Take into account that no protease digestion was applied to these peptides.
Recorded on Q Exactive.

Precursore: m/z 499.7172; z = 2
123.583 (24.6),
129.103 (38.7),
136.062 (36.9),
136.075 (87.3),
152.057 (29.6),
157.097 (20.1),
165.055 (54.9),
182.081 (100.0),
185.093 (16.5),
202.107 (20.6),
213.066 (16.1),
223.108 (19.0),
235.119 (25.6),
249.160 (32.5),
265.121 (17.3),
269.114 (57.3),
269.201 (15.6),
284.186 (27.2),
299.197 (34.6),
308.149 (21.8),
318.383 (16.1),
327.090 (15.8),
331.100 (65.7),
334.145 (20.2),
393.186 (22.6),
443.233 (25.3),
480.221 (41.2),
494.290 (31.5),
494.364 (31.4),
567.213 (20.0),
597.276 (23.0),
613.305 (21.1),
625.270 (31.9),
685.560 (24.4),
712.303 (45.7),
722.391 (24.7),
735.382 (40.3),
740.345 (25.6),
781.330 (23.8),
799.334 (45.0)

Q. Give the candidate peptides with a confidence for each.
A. {"SPAHSYSSY": "confident, 99%"}

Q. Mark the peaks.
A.
  136.08 imm. Y
  157.10 a(2)
  182.08 y(1)
  185.09 b(2)
  269.11 y(2)
  393.19 b(4)
  480.22 b(5)
  625.27 b(6)-H2O
  712.30 b(7)-H2O
  799.33 b(8)-H2O

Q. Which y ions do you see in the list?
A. y1 and y2.